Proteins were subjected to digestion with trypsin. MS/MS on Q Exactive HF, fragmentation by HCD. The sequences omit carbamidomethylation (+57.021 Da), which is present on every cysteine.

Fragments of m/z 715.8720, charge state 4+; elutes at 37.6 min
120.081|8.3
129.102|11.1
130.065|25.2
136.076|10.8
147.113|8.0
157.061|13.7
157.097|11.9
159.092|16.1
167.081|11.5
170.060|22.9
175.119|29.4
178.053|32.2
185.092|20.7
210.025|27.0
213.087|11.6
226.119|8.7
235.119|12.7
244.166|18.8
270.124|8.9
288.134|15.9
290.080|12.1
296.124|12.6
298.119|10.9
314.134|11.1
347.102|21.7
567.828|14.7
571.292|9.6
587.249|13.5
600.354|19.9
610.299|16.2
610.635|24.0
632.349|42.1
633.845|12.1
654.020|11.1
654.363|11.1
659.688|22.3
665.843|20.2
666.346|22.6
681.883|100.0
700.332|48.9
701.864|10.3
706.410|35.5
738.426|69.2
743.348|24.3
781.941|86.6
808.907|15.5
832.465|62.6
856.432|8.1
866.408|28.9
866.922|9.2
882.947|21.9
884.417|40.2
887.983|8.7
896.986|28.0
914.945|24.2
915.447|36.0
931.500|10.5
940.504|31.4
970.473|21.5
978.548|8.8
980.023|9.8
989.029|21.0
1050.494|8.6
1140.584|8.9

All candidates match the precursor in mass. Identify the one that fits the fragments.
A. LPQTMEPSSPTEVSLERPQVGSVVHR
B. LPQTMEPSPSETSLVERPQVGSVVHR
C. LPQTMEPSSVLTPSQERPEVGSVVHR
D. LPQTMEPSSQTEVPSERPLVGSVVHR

Choice B, LPQTMEPSPSETSLVERPQVGSVVHR. Totals of matched b and y ions: 12 for A, 16 for B, 7 for C and 7 for D.

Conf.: 98%
Peak assignments: y1 +R 175.119 | y6 654.363 | y9 +PQV 978.548 | y10++ +R 567.828 | y11++ +E 632.349 | y12++ +V 681.883 | y13++ +L 738.426 | y14++ +S 781.941 | y15++ +T 832.465 | y16++ +E 896.986 | y17++ +S 940.504 | y18++ +P 989.029 | y18+++ 659.688 | b5 571.292 | b6 +E 700.332 | b8 +PS 884.417 | y16-H2O++ 887.983 | y17-H2O++ 931.500 | y18-H2O++ 980.023 | b8-H2O 866.408 | b10-H2O 1050.494 | int VG-CO 129.102 | int VG 157.097 | int PS-H2O 167.081 | int PS 185.092 | int PQ 226.119 | int EPS-H2O 296.124 | int EPS 314.134 | int PQTME 587.249